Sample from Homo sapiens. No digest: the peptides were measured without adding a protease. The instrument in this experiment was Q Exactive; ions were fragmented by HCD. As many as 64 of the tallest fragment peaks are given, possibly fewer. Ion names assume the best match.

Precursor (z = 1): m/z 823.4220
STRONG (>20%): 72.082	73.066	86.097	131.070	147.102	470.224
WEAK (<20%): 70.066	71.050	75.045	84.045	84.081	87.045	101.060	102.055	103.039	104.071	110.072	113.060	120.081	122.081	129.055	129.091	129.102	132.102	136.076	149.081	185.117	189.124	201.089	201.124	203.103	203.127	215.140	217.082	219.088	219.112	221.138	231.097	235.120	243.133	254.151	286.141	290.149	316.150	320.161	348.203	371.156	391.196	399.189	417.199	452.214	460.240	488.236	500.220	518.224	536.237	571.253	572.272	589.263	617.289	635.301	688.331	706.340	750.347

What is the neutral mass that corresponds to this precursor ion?
Taking the proton mass 1.00728 off the m/z and then multiplying by 1 gives 822.415 Da.

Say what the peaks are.
b5-H2O: 470.224
Imm-V: 72.082
b2: 217.082
b5: 488.236
Imm-F: 120.081
b3: 316.150
b4-H2O: 399.189
b6-H2O: 617.289
int TAF: 320.161
b4: 417.199
b6: 635.301
b7-H2O: 688.331
Imm-E: 102.055
int TAFA: 391.196
b7: 706.340
y2: 189.124
a5: 460.240
int AFA: 290.149
Imm-E-H2O: 84.045

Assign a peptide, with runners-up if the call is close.
SEVTAFAV (0.99)